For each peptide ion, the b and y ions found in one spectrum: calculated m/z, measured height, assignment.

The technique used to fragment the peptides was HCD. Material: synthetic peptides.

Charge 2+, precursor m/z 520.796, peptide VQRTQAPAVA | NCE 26
189.123	21	y(2)+
228.134	3	b(2)+
342.693	5	b(6)++
357.213	24	y(4)+
384.235	2	b(3)+
391.219	22	b(7)++
426.738	100	b(8)++
428.250	4	y(5)+
476.272	59	b(9)++
485.283	1	b(4)+
613.342	8	b(5)+
684.379	50	b(6)+
813.458	5	y(8)+
852.469	77	b(8)+
951.537	3	b(9)+

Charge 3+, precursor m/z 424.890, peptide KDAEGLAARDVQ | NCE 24
147.076	46	y(1)+
244.129	5	b(2)+
246.145	3	y(2)+
251.119	2	b(5)++
294.659	5	y(5)++
307.661	9	b(6)++
315.166	3	b(3)+
330.177	28	y(6)++
343.179	6	b(7)++
386.719	3	y(7)++
444.209	5	b(4)+
456.749	7	b(9)++
501.230	99	b(5)+
514.262	77	b(10)++
515.270	8	y(10)++
517.273	20	y(4)+
563.796	100	b(11)++
588.310	76	y(5)+
614.314	78	b(6)+
659.347	95	y(6)+
685.352	12	b(7)+

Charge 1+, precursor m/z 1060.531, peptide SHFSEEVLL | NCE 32
225.098	78	b(2)+
372.167	76	b(3)+
459.199	25	b(4)+
588.241	26	b(5)+
717.284	100	b(6)+
816.352	73	b(7)+
929.436	21	b(8)+

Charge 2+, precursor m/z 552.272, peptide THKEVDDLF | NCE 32
166.086	100	y(1)+
239.114	50	b(2)+
279.170	18	y(2)+
298.164	2	b(5)++
355.677	17	b(6)++
367.209	13	b(3)+
413.190	100	b(7)++
469.733	24	b(8)++
496.251	24	b(4)+
501.748	5	y(8)++
595.320	23	b(5)+
710.347	48	b(6)+
825.374	81	b(7)+
865.430	16	y(7)+
938.458	32	b(8)+

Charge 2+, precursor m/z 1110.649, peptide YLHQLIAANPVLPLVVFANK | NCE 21
261.156	6	y(2)+
332.193	6	y(3)+
414.214	16	b(3)+
479.261	20	y(4)+
542.272	19	b(4)+
578.330	17	y(5)+
655.356	47	b(5)+
768.440	67	b(6)+
839.477	46	b(7)+
871.522	4	b(16)++
887.535	52	y(8)+
904.046	5	y(17)++
910.515	65	b(8)+
972.575	43	y(18)++
1000.619	16	y(9)+
1024.557	87	b(9)+
1037.596	4	b(19)++
1196.740	100	y(11)+
1220.679	9	b(11)+
1310.783	59	y(12)+
1333.763	38	b(12)+
1381.820	36	y(13)+
1452.857	57	y(14)+
1565.941	22	y(15)+
1642.968	10	b(15)+
1679.025	9	y(16)+
1742.036	8	b(16)+
1807.084	5	y(17)+

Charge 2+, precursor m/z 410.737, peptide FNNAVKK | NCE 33
147.113	56	y(1)+
262.119	52	b(2)+
275.208	86	y(2)+
337.203	12	y(6)++
374.276	32	y(3)+
376.162	16	b(3)+
445.313	32	y(4)+
447.199	14	b(4)+
559.356	75	y(5)+
673.399	100	y(6)+

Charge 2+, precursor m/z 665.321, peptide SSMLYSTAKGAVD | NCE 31
134.045	12	y(1)+
175.071	12	b(2)+
233.113	22	y(2)+
306.112	67	b(3)+
361.172	2	y(4)+
419.196	42	b(4)+
489.267	31	y(5)+
549.268	4	b(11)++
560.304	20	y(6)+
582.259	7	b(5)+
661.352	23	y(7)+
748.384	88	y(8)+
911.447	100	y(9)+
969.471	4	b(9)+
1024.531	23	y(10)+
1026.492	10	b(10)+
1097.530	31	b(11)+
1155.571	4	y(11)+

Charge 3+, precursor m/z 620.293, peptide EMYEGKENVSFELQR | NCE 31
175.119	14	y(1)+
261.090	14	b(2)+
303.178	10	y(2)+
346.690	5	y(5)++
390.206	2	y(6)++
416.262	33	y(3)+
424.154	2	b(3)+
545.304	49	y(4)+
625.330	7	y(10)++
653.841	32	y(11)++
692.373	63	y(5)+
718.362	20	y(12)++
779.405	100	y(6)+
799.894	39	y(13)++
865.414	2	y(14)++
867.355	1	b(7)+
878.473	10	y(7)+
981.398	5	b(8)+
992.516	13	y(8)+
1121.559	15	y(9)+
1306.675	3	y(11)+

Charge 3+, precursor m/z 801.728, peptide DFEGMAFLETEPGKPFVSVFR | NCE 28
175.119	7	y(1)+
263.103	65	b(2)+
322.187	2	y(2)+
392.145	18	b(3)+
426.242	5	y(7)++
449.167	25	b(4)+
508.288	14	y(4)+
567.327	39	y(10)++
580.207	9	b(5)+
607.356	5	y(5)+
631.848	5	y(11)++
651.244	9	b(6)+
682.372	23	y(12)++
746.893	30	y(13)++
754.425	2	y(6)+
798.313	5	b(7)+
803.435	58	y(14)++
851.477	74	y(7)+
876.970	75	y(15)++
912.488	88	y(16)++
978.008	19	y(17)++
979.572	4	y(8)+
1006.519	79	y(18)++
1036.594	7	y(9)+
1071.040	47	y(19)++
1133.647	100	y(10)+
1262.689	12	y(11)+
1363.737	19	y(12)+
1492.779	14	y(13)+
1605.864	4	y(14)+

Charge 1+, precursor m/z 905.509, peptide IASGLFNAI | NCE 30
185.128	12	b(2)+
203.139	10	y(2)+
272.160	5	b(3)+
317.182	13	y(3)+
329.182	100	b(4)+
442.266	41	b(5)+
464.250	17	y(4)+
589.334	26	b(6)+
703.377	21	b(7)+
721.388	5	y(7)+
774.414	35	b(8)+
792.425	3	y(8)+

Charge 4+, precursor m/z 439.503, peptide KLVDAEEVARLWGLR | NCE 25
175.119	2	y(1)+
242.186	2	b(2)+
324.203	6	y(8)+++
328.684	2	b(6)++
341.255	8	b(3)+
345.224	10	y(3)+
393.206	2	b(7)++
400.748	5	y(6)++
436.267	64	y(7)++
456.282	19	b(4)+
485.801	82	y(8)++
527.319	39	b(5)+
531.304	4	y(4)+
550.322	100	y(9)++
612.851	1	b(11)++
614.844	9	y(10)++
644.388	1	y(5)+
656.361	19	b(6)+
785.404	11	b(7)+

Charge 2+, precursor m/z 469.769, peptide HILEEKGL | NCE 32
132.102	10	y(1)+
189.123	23	y(2)+
251.150	100	b(2)+
317.218	43	y(3)+
364.234	14	b(3)+
404.222	20	b(7)++
446.261	23	y(4)+
493.277	33	b(4)+
575.304	11	y(5)+
622.320	45	b(5)+
688.388	51	y(6)+
750.414	15	b(6)+
801.472	19	y(7)+